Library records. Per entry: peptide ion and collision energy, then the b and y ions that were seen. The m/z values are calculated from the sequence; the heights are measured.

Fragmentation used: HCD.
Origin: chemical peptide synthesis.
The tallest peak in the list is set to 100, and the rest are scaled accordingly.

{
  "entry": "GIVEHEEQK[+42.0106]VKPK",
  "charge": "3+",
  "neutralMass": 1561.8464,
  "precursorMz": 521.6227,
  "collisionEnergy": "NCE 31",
  "peaks": {"147.113": [2.00, "y1"], "171.113": [14.00, "b2"], "244.166": [25.00, "y2"], "270.181": [3.00, "b3"], "372.261": [8.00, "y3"], "471.329": [7.00, "y4"], "514.293": [2.00, "y8 2+"], "546.770": [2.00, "b9 2+"], "582.822": [35.01, "y9 2+"], "641.434": [6.00, "y5"], "647.344": [24.00, "y10 2+"], "665.325": [2.00, "b6"], "696.878": [100.00, "y11 2+"], "769.493": [3.00, "y6"], "794.368": [3.00, "b7"], "898.536": [4.00, "y7"], "922.427": [9.00, "b8"], "1027.578": [7.00, "y8"], "1092.532": [2.00, "b9"], "1164.637": [1.00, "y9"], "1191.600": [2.00, "b10"]}
}

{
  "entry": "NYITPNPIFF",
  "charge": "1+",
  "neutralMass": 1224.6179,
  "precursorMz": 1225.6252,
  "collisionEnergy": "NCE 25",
  "peaks": {"278.114": [5.00, "b2"], "313.155": [7.00, "y2"], "391.198": [8.00, "b3"], "426.239": [2.00, "y3"], "492.245": [20.00, "b4"], "523.292": [41.99, "y4"], "589.298": [3.00, "b5"], "637.334": [3.00, "y5"], "703.341": [10.00, "b6"], "734.387": [100.00, "y6"], "800.394": [4.00, "b7"], "835.435": [28.00, "y7"], "913.478": [15.00, "b8"], "948.519": [5.00, "y8"], "1060.546": [12.00, "b9"], "1111.582": [1.00, "y9"]}
}

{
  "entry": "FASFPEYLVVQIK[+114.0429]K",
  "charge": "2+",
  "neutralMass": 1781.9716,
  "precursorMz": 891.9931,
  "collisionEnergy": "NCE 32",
  "peaks": {"147.113": [4.00, "y1"], "219.113": [37.01, "b2"], "306.145": [47.00, "b3"], "389.251": [23.00, "y2"], "502.335": [16.00, "y3"], "630.393": [23.00, "y4"], "665.890": [30.00, "y10 2+"], "729.462": [38.99, "y5"], "739.424": [7.00, "y11 2+"], "828.530": [32.01, "y6"], "941.614": [23.00, "y7"], "1104.678": [24.00, "y8"], "1233.720": [12.00, "y9"], "1330.773": [100.00, "y10"], "1477.841": [3.00, "y11"], "1564.873": [3.00, "y12"]}
}

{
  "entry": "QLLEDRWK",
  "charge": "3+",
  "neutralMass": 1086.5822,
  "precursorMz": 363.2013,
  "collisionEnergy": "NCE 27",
  "peaks": {"147.113": [13.05, "y1"], "242.150": [1.45, "b2"], "245.150": [18.84, "y3 2+"], "302.664": [40.58, "y4 2+"], "333.192": [4.35, "y2"], "367.185": [49.27, "y5 2+"], "378.206": [4.35, "b6 2+"], "423.727": [100.00, "y6 2+"], "471.246": [24.63, "b7 2+"], "480.269": [5.80, "y7 2+"], "489.293": [13.05, "y3"], "604.320": [34.79, "y4"], "733.363": [39.14, "y5"], "846.447": [5.80, "y6"]}
}

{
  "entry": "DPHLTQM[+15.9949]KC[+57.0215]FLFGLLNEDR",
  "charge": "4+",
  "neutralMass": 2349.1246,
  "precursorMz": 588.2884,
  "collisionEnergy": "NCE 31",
  "peaks": {"175.119": [13.00, "y1"], "213.087": [2.00, "b2"], "267.119": [3.00, "y4 2+"], "290.146": [11.00, "y2"], "323.661": [10.00, "y5 2+"], "350.146": [5.00, "b3"], "380.203": [2.00, "y6 2+"], "419.188": [17.00, "y3"], "420.189": [2.00, "b7 2+"], "463.230": [5.00, "b4"], "533.231": [100.00, "y4"], "637.786": [17.00, "b10 2+"], "646.315": [56.01, "y5"], "692.336": [4.00, "b6"], "694.328": [17.00, "b11 2+"], "713.356": [2.00, "y17 3+"], "767.863": [4.00, "b12 2+"], "796.373": [26.00, "b13 2+"], "816.421": [21.00, "y7"], "852.915": [10.00, "b14 2+"], "963.489": [5.00, "y8"]}
}

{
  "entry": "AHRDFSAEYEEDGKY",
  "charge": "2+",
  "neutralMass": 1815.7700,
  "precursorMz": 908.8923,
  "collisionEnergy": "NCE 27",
  "peaks": {"182.081": [2.00, "y1"], "209.103": [9.00, "b2"], "310.176": [18.99, "y2"], "365.204": [10.00, "b3"], "367.198": [48.00, "y3"], "393.188": [1.00, "b7 2+"], "457.709": [7.00, "b8 2+"], "480.231": [13.00, "b4"], "482.225": [21.00, "y4"], "539.241": [8.00, "b9 2+"], "603.762": [14.00, "b10 2+"], "611.267": [15.00, "y5"], "627.300": [10.00, "b5"], "668.284": [11.00, "b11 2+"], "714.332": [7.00, "b6"], "725.797": [28.00, "b12 2+"], "740.310": [12.00, "y6"], "754.308": [21.00, "b13 2+"], "785.369": [17.00, "b7"], "804.844": [5.00, "y13 2+"], "818.355": [100.00, "b14 2+"], "873.374": [4.00, "y14 2+"], "903.373": [16.00, "y7"], "914.411": [48.00, "b8"], "1032.416": [5.00, "y8"], "1077.475": [26.00, "b9"], "1103.453": [3.00, "y9"], "1190.485": [3.00, "y10"], "1206.517": [26.00, "b10"], "1335.560": [23.00, "b11"], "1337.553": [4.00, "y11"], "1450.587": [36.01, "b12"], "1452.580": [3.00, "y12"], "1507.608": [18.01, "b13"], "1608.681": [2.00, "y13"]}
}